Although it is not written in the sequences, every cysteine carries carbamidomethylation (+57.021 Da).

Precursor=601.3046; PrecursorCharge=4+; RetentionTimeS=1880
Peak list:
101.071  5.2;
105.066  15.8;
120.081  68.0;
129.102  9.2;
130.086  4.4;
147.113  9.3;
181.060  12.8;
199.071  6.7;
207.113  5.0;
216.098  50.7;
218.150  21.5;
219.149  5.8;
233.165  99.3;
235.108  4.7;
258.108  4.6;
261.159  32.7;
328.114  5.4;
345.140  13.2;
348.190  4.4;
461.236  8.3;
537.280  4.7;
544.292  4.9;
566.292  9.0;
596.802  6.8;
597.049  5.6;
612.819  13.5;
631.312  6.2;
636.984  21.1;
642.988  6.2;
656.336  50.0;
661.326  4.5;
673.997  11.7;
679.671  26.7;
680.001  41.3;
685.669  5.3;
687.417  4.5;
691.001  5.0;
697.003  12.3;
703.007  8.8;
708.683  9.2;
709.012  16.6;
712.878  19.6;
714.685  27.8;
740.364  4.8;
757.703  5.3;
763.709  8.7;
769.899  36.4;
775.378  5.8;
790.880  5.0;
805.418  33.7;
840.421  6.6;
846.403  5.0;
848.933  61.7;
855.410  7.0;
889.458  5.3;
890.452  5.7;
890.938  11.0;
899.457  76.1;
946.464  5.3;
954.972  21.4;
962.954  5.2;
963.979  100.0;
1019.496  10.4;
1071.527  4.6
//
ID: LFSQETSANISHERDLINEAK
Confidence in the match: 99%
Mods: none | Molecular formula: C102H164N30O37 | Explained intensity: 78% | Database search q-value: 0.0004 | Neutral mass: 2401.189 Da | Order not shown by the fragments: E13-I17, N18-E19
Peak labels: 147.113 y1 | 218.150 y2 | 461.236 y4 | 544.292 y9++ | 612.819 y10++ | 656.336 y11++ | 712.878 y12++ | 769.899 y13++ | 805.418 y14++ | 537.280 y14+++ | 848.933 y15++ | 566.292 y15+++ | 899.457 y16++ | 963.979 y17++ | 642.988 y17+++ | 685.669 y18+++ | 1071.527 y19++ | 714.685 y19+++ | 763.709 y20+++ | 261.159 b2 | 348.190 b3 | 129.102 y1-H2O | 130.086 y1-NH3 | 840.421 y15-NH3++ | 890.452 y16-H2O++ | 890.938 y16-NH3++ | 954.972 y17-H2O++ | 846.403 b8-H2O | 1019.496 b18-H2O++ | 233.165 a2 | 596.802 parent-H2O++++ | 597.049 parent-NH3++++ | 207.113 int. FS-CO | 216.098 int. SQ | 235.108 int. FS | 258.108 int. QE | 345.140 int. SQE | 101.071 imm. Q | 120.081 imm. F | 219.149 y2 iso1

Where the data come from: Sample conditions: run type: standard; material: synthetic tryptic peptide pool. Instrument: Orbitrap Fusion ETD, HCD. No biological sample was used; the peptides were synthesised.